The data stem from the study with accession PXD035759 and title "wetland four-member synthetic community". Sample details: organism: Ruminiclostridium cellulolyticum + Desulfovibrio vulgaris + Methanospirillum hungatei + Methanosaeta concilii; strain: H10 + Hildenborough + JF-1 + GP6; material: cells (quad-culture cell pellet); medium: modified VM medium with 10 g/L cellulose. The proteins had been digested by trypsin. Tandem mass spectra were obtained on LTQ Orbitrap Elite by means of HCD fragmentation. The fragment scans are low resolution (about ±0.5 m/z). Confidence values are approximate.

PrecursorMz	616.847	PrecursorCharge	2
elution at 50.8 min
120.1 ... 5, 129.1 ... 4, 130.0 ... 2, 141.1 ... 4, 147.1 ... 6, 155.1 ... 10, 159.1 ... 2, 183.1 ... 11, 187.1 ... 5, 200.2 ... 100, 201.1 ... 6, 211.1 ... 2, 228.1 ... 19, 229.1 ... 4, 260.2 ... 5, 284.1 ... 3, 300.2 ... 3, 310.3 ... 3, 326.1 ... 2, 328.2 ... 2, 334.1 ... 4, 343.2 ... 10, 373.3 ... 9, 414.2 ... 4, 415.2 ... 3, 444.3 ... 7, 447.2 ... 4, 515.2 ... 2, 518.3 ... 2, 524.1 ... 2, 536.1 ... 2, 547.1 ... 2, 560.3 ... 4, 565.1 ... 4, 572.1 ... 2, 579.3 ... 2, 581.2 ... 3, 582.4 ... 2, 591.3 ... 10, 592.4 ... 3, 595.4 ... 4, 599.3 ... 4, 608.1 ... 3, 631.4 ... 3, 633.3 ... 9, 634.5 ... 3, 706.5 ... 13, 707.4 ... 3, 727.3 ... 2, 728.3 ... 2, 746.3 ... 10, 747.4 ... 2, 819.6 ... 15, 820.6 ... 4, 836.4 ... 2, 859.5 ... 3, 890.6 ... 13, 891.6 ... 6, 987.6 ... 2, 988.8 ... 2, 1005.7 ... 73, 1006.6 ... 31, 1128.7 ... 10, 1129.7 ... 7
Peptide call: NIDALDFALLK
Posterior probability: 60%
Alternatives: NIDAIDFALLK [35%]
Mass alone cannot separate the I and L versions.
Neutral mass: 1231.679 Da
Assigned peaks (first sequence): F immonium (120.1) | y1-18 (129.1) | y1 (147.1) | a2 (200.2) | b2-17 (211.1) | b2 (228.1) | y2 (260.2) | b3-17 (326.1) | b3 (343.2) | y3 (373.3) | b4 (414.2) | y4 (444.3) | y5 (591.3) | y5+i (592.4) | y6 (706.5) | y6+i (707.4) | y7 (819.6) | y7+i (820.6) | y8 (890.6) | y8+i (891.6) | y9-18 (987.6) | y9 (1005.7) | y9+i (1006.6)